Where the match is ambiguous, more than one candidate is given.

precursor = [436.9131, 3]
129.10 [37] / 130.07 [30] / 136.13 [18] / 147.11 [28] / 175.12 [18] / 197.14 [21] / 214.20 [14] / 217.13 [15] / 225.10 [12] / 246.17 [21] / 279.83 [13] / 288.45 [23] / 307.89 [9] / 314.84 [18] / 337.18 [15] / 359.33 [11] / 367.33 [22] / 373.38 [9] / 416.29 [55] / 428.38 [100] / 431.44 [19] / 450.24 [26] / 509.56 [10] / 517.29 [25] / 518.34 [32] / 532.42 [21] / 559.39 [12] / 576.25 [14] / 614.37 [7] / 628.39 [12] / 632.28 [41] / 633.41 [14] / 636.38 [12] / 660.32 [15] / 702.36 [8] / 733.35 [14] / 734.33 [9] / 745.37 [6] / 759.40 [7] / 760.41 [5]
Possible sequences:
1. YRKQPWGFVK, probability 99%
Modifications: none | Elemental formula: C64H93N17O13 | Theoretical neutral mass: 1307.7139 Da | Precursor error: +2.7 ppm | Explained intensity: 35% | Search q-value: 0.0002 | Protein match: Protein Aster-B (Gramd1b, Q80TI0) | Residues: 504-513 | Stretches of unproven order: Y1-K3
Peak assignments:
147.11  y1+
246.17  y2+
197.14  y3++
450.24  y4+
636.38  y5+
733.35  y6+
367.33  y6++
431.44  y7++
576.25  b4+
337.18  b5++
532.42  b8++
129.10  y1-H2O+
136.13  imm(Y)
734.33  y6+ M+1

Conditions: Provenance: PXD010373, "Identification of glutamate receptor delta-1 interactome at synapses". In terms of species, the sample is from Mus musculus. Conditions of this sample: strain: Swiss; material: brain synaptic membrane fraction; time: postnatal day 15; extract: immunoprecipitation, on-bead tryptic digest. Proteins were proteolysed with trypsin. Instrument: Orbitrap Fusion Lumos; fragmentation: HCD. Fragment masses are of low resolution, good to about 0.5 m/z.